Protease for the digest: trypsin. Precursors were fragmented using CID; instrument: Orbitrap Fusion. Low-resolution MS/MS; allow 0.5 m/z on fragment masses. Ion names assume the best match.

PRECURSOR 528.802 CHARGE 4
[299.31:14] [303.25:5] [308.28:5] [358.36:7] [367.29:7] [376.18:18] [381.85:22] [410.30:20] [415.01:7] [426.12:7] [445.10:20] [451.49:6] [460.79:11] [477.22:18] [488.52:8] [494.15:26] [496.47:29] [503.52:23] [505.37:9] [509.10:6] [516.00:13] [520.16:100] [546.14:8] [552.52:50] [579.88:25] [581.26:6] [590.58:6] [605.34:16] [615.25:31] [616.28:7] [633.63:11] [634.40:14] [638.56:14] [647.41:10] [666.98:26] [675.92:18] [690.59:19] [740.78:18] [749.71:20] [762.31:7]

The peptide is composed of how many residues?
A total of 14 residues.

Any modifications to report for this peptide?
Yes. Present: a TMT 6/10/11-plex tag on the N-terminus, acetylation on K8 and a TMT 6/10/11-plex tag on K14.

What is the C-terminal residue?
The residue is lysine (K).

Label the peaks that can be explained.
y3²⁺ 303.25 | y4²⁺ 367.29 | y1 376.18 | y2 477.22 | y6²⁺ 505.37 | b8²⁺ 552.52 | y7-H2O²⁺ 581.26 | y7²⁺ 590.58 | y3 605.34 | b4 615.25 | b4 isotope 616.28 | b9²⁺ 633.63 | y8²⁺ 647.41 | y9²⁺ 675.92 | b10²⁺ 690.59 | y10²⁺ 749.71 | b5 762.31

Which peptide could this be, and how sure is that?
(tmt)-GVTQFGNK(ac)YIQQTK(tmt)
Assignment confidence: confident
Competing matches: none found

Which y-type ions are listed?
y1, y2, y3, y4, y6, y7, y8, y9 and y10.

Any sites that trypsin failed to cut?
No, none.

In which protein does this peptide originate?
Cleavage and polyadenylation specificity factor subunit 5 (NUDT21, O43809), residues 16 to 29.

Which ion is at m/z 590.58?
The peak at m/z 590.58 is assigned to y7²⁺, which represents the last 7 residues (KYIQQTK), charge 2+.